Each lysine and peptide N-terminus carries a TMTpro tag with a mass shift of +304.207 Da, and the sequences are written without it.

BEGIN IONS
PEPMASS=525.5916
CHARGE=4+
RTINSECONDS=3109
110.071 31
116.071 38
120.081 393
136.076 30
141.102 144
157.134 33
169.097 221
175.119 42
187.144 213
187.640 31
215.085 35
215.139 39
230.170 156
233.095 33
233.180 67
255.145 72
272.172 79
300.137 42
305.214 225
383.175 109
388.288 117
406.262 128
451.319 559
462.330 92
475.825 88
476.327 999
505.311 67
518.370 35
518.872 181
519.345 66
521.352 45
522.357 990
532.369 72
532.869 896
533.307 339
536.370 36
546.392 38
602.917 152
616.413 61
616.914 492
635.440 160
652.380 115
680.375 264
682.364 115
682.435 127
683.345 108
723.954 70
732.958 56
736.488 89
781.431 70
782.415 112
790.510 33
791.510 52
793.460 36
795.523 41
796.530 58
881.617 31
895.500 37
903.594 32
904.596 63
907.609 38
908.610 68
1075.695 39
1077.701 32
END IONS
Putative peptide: TLKIPAMTIAK
ID confidence: 0.99
Close rivals: none
Modifications: only the fixed ones
Elemental formula: C78[13C]21H174N16[15N]6O23S
Monoisotopic mass: 2098.3370 Da
Precursor error: +0.2 ppm
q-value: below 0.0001
Protein: 60 kDa heat shock protein, mitochondrial (HSPD1, P10809)
Location: 471-481
Species: Homo sapiens
Neutral mass: 2098.337 Da
Order not shown by the fragments: P5-A6
Annotated peaks:
- y1, 451.32
- y2, 522.36
- y3, 635.44
- y4, 736.49
- b1, 406.26
- b2, 519.35
- b3(2+), 476.33
- b4(2+), 532.87
- b6(2+), 616.91
- b7(2+), 682.44
- b8(2+), 732.96
- b8-H2O(2+), 723.95
- int(PA-CO), 141.10
- int(PA), 169.10
- int(TI-CO), 187.14
- int(MT-H2O), 215.09
- int(TI), 215.14
- int(MT), 233.10
- int(PAM), 300.14
- int(LK), 546.39
- cleaved tag, 305.21

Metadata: Derived from Homo sapiens. The sample: strain: LNCaP; material: nuclear lysate. Protease: trypsin. Data were collected with HCD fragmentation on Orbitrap Exploris 480.